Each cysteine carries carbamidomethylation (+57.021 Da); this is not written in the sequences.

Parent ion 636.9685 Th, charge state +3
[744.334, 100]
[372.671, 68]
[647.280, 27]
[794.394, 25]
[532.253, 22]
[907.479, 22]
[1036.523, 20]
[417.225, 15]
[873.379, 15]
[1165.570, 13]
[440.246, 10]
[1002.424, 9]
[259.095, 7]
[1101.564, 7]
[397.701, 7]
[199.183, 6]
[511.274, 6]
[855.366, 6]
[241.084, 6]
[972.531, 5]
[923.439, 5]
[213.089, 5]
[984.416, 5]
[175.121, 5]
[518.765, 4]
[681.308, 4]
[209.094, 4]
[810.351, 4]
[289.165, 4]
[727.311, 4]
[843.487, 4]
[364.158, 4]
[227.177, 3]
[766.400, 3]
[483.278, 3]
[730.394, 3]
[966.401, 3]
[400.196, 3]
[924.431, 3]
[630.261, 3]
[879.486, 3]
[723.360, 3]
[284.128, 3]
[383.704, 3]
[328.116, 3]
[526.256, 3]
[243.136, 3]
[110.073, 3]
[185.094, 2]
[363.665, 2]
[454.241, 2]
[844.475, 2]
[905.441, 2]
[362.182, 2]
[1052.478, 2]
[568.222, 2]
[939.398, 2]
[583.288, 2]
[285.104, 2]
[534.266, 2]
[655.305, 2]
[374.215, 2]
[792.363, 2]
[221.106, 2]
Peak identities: 110.073 immonium H, 175.121 y1, 185.094 int. PD-CO, 199.183 a2, 213.089 int. PD, 227.177 b2, 241.084 int. EE-H2O, 243.136 int. LE, 259.095 int. EE, 284.128 int. PDA, 285.104 int. M[+15.9949]H, 289.165 y2, 328.116 int. PDD, 362.182 b6^2+, 363.665 y6-H2O^2+, 364.158 y6-NH3^2+, 372.671 y6^2+, 374.215 b3, 397.701 b7^2+, 400.196 y3-NH3, 417.225 y3, 454.241 b8^2+, 483.278 a4, 511.274 b4, 518.765 b9^2+, 526.256 int. PDALE, 532.253 y4, 583.288 b10^2+, 630.261 y5-NH3, 647.280 y5, 655.305 int. PDALEE, 723.360 b6, 727.311 y6-NH3, 730.394 b7-CH4SO, 744.334 y6, 766.400 a7, 794.394 b7, 855.366 y7-H2O, 873.379 y7, 879.486 a8, 907.479 b8, 972.531 b9-CH4SO, 984.416 y8-H2O, 1002.424 y8, 1036.523 b9, 1101.564 b10-CH4SO, 1165.570 b10
Call: LLM[+15.9949]HPDALEEPDDQNR
Probability: 0.99
PTMs: oxidation on M3
Calculated monoisotopic mass: 1907.8683 Da
Precursor error: +8.0 ppm
Matched intensity: 89%
Bonds covered: 13 of 15
Neutral mass: 1907.884 Da

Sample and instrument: Sampled organism(s): Homo sapiens. Fragmented using HCD.